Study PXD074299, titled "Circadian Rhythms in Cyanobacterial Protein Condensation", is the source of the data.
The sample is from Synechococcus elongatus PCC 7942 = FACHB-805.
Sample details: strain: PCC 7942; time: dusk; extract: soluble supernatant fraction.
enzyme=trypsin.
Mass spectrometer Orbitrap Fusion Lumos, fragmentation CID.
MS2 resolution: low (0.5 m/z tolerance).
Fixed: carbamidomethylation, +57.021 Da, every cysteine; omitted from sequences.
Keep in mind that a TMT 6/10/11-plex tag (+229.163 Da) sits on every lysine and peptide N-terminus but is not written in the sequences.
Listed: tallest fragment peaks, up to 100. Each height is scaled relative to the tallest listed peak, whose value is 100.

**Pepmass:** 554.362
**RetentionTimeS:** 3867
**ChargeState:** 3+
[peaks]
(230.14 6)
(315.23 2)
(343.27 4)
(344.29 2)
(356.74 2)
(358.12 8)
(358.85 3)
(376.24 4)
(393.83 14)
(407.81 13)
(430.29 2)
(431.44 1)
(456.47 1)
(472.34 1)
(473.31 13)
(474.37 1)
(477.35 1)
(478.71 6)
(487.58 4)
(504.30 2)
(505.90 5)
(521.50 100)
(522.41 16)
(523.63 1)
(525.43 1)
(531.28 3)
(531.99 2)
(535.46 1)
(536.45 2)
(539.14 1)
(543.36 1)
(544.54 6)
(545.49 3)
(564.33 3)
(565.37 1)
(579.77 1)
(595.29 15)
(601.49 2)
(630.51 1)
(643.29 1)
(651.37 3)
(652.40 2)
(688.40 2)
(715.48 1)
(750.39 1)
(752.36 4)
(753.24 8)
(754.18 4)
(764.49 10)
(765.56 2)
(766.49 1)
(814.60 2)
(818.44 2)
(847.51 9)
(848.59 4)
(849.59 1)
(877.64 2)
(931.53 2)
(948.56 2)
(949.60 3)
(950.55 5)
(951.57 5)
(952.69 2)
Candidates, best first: {"KQVPVFQK": "99%"}
Explained intensity: 12%
From protein: phosphoglucomutase (alpha-D-glucose-1,6-bisphosphate-dependent) (Synpcc7942_0156, Q31RY1)
Residues: 23-30
Organism: Synechococcus elongatus
Observed mass: 1660.064 Da
Order not shown by the fragments: K1-V3, P4-V5, F6-Q7
Peaks accounted for: y1 = 376.24, y3 = 651.37, y5 = 847.51, b3^2 = 407.81, b5^2 = 505.90, y3 isotope = 652.40, y5 isotope = 848.59